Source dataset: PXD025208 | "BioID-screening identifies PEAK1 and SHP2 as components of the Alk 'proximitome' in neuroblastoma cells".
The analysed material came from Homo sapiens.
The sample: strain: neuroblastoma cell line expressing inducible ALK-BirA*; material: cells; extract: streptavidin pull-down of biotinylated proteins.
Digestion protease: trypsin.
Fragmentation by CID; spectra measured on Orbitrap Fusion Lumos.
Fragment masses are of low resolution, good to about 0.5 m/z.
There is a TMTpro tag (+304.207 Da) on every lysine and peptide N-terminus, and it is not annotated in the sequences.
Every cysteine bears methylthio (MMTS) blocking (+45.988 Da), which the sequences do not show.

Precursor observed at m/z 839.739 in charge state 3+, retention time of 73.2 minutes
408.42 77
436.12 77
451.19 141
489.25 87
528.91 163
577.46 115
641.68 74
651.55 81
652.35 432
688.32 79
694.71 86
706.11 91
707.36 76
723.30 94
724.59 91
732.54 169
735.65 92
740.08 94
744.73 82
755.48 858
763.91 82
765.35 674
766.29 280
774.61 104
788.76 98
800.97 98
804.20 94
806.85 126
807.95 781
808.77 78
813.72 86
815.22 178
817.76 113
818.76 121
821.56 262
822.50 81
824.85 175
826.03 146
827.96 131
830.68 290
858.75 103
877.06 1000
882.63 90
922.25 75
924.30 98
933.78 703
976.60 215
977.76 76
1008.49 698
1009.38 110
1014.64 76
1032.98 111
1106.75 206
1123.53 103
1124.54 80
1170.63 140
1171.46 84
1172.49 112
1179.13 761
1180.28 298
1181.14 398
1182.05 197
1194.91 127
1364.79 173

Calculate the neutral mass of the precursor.
2516.195 Da = 3 × (m/z − 1.00728).

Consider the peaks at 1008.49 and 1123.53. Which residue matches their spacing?
The residue mass of aspartate (D) is 115.03, which matches the gap of 115.04.

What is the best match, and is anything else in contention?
{"MTDTERDQIDQDAQIFMR": "99%"}

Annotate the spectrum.
408.42 is a_1; 577.46 is b_7++; 641.68 is b_8++; 652.35 is b_3; 755.48 is b_10++; 765.35 is y_6; 766.29 is y_6 iso1; 818.76 is y_13++; 877.06 is b_12++; 933.78 is y_15++; 976.60 is b_14++; 1008.49 is y_8; 1009.38 is y_8 iso1; 1106.75 is b_16++; 1123.53 is y_9; 1124.54 is y_9 iso1; 1172.49 is b_17++; 1364.79 is y_11

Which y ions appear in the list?
y6, y8, y9, y11, y13 and y15.

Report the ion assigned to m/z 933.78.
The m/z 933.78 peak is y_15++, meaning the last 15 residues (TERDQIDQDAQIFMR), charge 2+.

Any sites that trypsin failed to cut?
The chain stayed uncut after R6, which makes 1.

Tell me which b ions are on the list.
b3, b7, b8, b10, b12, b14, b16 and b17.